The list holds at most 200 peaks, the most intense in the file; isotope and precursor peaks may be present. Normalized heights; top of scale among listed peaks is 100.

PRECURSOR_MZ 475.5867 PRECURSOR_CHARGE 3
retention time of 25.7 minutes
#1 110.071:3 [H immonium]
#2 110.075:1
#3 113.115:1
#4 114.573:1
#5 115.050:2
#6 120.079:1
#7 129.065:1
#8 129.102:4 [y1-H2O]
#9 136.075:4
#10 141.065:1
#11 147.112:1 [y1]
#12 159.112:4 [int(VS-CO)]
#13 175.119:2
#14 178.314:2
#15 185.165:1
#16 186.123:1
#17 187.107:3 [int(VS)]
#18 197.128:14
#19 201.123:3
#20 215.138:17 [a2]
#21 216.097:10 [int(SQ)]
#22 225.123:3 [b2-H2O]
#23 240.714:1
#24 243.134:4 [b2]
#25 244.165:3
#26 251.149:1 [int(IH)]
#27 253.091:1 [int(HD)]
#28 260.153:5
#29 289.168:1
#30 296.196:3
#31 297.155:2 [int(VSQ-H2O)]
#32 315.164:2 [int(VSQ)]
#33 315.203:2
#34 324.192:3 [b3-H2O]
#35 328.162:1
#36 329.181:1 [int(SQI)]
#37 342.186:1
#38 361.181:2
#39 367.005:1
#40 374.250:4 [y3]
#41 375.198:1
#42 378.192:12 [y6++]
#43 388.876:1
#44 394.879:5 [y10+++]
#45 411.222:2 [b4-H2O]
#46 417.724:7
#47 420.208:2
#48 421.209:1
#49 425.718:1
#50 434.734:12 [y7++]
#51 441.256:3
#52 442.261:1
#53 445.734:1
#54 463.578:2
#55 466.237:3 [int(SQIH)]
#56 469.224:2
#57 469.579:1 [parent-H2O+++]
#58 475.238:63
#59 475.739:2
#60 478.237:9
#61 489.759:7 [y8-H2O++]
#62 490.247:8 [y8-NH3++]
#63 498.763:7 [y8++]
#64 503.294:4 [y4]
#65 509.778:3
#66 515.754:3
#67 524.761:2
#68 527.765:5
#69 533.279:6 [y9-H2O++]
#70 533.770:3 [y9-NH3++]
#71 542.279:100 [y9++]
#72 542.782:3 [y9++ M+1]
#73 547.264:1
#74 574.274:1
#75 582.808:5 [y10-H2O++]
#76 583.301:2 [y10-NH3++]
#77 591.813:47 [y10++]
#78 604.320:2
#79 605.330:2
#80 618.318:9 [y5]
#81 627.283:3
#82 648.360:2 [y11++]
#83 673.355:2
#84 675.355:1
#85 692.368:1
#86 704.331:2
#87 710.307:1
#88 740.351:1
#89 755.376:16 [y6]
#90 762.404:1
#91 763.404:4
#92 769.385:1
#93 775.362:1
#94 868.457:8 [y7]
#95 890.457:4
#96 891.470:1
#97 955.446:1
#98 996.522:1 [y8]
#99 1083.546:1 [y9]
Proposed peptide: ELVSQIHDEARK
Match confidence: high, 99%
Formula: C60H101N19O21 | Bonds covered: 10 of 11 | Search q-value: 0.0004 | Precursor neutral mass: 1423.738 Da | Order taken from the database: A10-R11

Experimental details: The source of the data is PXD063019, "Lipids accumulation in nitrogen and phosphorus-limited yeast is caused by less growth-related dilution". Species in the dataset: Yarrowia lipolytica and Rhodotorula toruloides. Conditions of this sample: strain: IFO0880; material: cells; method: label-free data-dependent acquisition, Orbitrap Fusion Lumos. Protease used: trypsin. Fragmentation = HCD.